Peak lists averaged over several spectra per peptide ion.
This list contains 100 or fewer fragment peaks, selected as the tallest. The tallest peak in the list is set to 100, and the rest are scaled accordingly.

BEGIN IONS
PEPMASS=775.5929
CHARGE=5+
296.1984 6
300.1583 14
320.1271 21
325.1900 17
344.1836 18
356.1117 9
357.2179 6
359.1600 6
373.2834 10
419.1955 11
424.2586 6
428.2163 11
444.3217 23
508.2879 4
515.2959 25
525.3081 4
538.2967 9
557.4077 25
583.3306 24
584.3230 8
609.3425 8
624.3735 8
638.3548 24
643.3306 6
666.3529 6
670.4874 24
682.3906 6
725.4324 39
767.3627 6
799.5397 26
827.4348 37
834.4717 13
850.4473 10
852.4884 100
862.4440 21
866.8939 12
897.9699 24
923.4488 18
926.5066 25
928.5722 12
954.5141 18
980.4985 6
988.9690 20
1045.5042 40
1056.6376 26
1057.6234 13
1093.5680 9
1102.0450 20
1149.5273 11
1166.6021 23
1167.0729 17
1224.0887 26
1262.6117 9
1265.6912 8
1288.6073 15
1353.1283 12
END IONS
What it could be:
1) AGETFGEEKEAIFEGHIMLLEDEELEQEIIALIK | near certain, 99%
Modified residues: none
Elemental formula: C173H273N39O59S
Calculated monoisotopic mass: 3872.9282 Da
Matched intensity: 39%
Bonds covered: 17 of 33
From protein: Phosphoenolpyruvate-protein phosphotransferase (ptsI, P08839)
Protein positions: 61-94
Residues whose order the peaks leave open: A1-T4, F5-A11, F13-H16, E21-D22, E26-Q27, L32-K34
Annotation:
- 359.16: b4
- 373.28: y3
- 444.32: y4
- 557.41: y5
- 670.49: y6
- 799.54: y7
- 827.43: y14-18(2+)
- 866.89: b16(2+)
- 923.45: b17(2+)
- 988.97: b18(2+)
- 1045.50: b19(2+)
- 1056.64: y9
- 1057.62: y9 M+1
- 1102.05: b20(2+)
- 1149.53: b11
- 1224.09: b22(2+)
- 1262.61: b12
- 1288.61: b23(2+)
- 1353.13: b24(2+)

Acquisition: The sample derives from Escherichia coli. Fragmentation by HCD.